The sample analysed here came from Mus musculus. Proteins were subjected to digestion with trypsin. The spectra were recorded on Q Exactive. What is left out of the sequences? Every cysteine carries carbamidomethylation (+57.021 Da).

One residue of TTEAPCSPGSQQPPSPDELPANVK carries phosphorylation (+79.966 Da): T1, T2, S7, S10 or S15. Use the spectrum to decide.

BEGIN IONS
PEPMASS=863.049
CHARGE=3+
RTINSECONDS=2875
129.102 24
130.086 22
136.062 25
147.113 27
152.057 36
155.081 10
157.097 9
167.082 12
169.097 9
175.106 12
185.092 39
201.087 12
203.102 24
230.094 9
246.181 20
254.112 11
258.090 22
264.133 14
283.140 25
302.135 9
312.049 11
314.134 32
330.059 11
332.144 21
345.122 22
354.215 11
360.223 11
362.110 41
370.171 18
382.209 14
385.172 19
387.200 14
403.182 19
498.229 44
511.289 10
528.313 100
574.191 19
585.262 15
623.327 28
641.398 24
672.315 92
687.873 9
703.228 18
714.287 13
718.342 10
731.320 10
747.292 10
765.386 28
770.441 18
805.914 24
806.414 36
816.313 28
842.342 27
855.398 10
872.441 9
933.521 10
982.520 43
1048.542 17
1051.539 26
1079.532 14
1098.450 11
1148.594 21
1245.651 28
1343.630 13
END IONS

On the basis of y12++ at 672.315 and y12+ at 1343.630, the site that fits is S15, not S10. The assignment to S15 agrees with y12++ at 672.315, b7+ at 747.292 and y12+ at 1343.630, while the assignment to S7 does not. Localization to S15 is in line with b2+ at 203.102, b3+ at 332.144 and y12++ at 672.315; localization to T2 is not. The modified site is S15, giving TTEAPCSPGSQQPPS[+79.9663]PDELPANVK.

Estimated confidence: 99%
What each peak is: y1+ 147.113, y2+ 246.181, y3+ 360.223, y5+ 528.313, y6+ 641.398, y7+ 770.441, y9+ 982.520, y12+ 1343.630, y12++ 672.315, b2+ 203.102, b3+ 332.144, b4+ 403.182, b7+ 747.292, y1-H2O+ 129.102, y1-NH3+ 130.086, y5-NH3+ 511.289, y10-H3PO4+ 1051.539, y11-H3PO4+ 1148.594, y12-H3PO4+ 1245.651, y12-H3PO4++ 623.327, b2-H2O+ 185.092, b3-H2O+ 314.134, b4-H2O+ 385.172, b11-H2O+ 1098.450, a2+ 175.106, internal-PG 155.081, internal-AP 169.097, internal-EA 201.087, internal-PC-CO 230.094, internal-PC 258.090, internal-PAN 283.140, internal-TEA 302.135, internal-PCS 345.122, internal-PPS[+79.9663] 362.110, internal-PGSQ 370.171, internal-PANV 382.209, internal-PGSQQ 498.229, internal-PPS[+79.9663]PD 574.191, internal-PPS[+79.9663]PDE 703.228